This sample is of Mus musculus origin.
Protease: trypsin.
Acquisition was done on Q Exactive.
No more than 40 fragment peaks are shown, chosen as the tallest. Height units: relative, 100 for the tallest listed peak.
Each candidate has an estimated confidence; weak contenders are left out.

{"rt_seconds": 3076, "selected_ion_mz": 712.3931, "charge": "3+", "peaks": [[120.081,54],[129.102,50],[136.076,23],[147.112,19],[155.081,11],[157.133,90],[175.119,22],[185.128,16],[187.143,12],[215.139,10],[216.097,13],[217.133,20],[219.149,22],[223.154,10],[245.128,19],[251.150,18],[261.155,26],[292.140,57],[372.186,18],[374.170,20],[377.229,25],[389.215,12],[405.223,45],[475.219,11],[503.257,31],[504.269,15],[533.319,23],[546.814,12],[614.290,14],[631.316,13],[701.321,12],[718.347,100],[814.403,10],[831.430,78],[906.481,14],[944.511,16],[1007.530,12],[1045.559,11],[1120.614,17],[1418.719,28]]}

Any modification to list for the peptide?
No reportable modification.

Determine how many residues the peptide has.
Peptide length = 20 residues.

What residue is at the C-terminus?
Lysine, K.

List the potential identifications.
ALPGHLKPFETLLSQNQGGK (almost certain, 99%)

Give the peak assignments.
147.112: y1
261.155: y3
389.215: y4
503.257: y5
631.316: y6
718.347: y7
831.430: y8
944.511: y9
1045.559: y10
1418.719: y13
185.128: b2
129.102: y1-H2O
372.186: y4-NH3
614.290: y6-NH3
701.321: y7-NH3
814.403: y8-NH3
157.133: a2
155.081: int. PG
187.143: int. TL-CO
215.139: int. TL
216.097: int. SQ
217.133: int. PF-CO
223.154: int. HL-CO
245.128: int. PF
251.150: int. HL
292.140: int. PGH
374.170: int. PFE
405.223: int. LPGH
475.219: int. PFET
533.319: int. PGHLK
120.081: immonium F

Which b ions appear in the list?
b2.

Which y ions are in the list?
y1, y3, y4, y5, y6, y7, y8, y9, y10 and y13.